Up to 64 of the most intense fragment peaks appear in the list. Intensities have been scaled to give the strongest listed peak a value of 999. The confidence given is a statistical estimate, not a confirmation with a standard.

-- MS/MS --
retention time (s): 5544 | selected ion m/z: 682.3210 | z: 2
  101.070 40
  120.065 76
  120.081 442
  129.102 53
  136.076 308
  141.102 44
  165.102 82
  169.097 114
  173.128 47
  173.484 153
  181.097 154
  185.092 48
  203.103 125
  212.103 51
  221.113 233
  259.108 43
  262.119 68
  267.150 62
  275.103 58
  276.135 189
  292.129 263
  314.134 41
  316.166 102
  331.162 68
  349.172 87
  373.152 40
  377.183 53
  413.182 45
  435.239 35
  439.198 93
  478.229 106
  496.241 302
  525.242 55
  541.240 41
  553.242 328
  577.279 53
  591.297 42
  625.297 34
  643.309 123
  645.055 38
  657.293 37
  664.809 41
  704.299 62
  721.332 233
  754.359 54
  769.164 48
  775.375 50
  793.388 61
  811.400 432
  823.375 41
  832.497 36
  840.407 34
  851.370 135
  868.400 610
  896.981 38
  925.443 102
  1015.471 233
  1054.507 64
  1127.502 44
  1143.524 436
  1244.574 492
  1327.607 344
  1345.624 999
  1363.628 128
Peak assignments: 101.070 Q immonium, 120.065 y1, 120.081 F immonium, 136.076 Y immonium, 141.102 int PA-CO, 169.097 int PA, 203.103 y2-H2O, 212.103 int NP, 221.113 y2, 262.119 int FN, 275.103 b2-NH3, 276.135 int QF, 292.129 b2, 316.166 int PAF, 331.162 y3-H2O, 349.172 y3, 377.183 int FQT, 439.198 b3, 478.229 y4-H2O, 496.241 y4, 525.242 a4, 553.242 b4, 591.297 int PAFFQ, 625.297 y5-H2O, 643.309 y5, 704.299 b6-NH3, 721.332 b6, 793.388 y7-H2O, 811.400 y7, 840.407 a7, 851.370 b7-NH3, 868.400 b7, 925.443 y8, 1015.471 b8, 1054.507 y9-H2O, 1143.524 b9, 1244.574 b10, 1363.628 precursor
Possible peptides:
  YQFNPAFFQTT: almost certain
Formula: C66H86N14O18 | Calculated mass: 1362.6245 Da | Error: +2.2 ppm | Intensity explained: 71% | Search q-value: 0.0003 | Organism: Homo sapiens | Precursor neutral mass: 1362.627 Da

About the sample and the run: The biological material was derived from Homo sapiens. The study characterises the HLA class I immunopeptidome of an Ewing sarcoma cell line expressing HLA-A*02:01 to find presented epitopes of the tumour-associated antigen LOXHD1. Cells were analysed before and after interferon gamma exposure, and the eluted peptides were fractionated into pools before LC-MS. Conditions of this sample: run type: fraction series; strain: SK-N-MC expressing HLA-A*02:01; material: cells; health: Ewing sarcoma; treatment: untreated; extract: HLA class I peptides (bb7.2 immunoprecipitation); fraction: 7. Protease treatment was omitted before the peptides were measured. Tandem mass spectra were obtained on Orbitrap Fusion.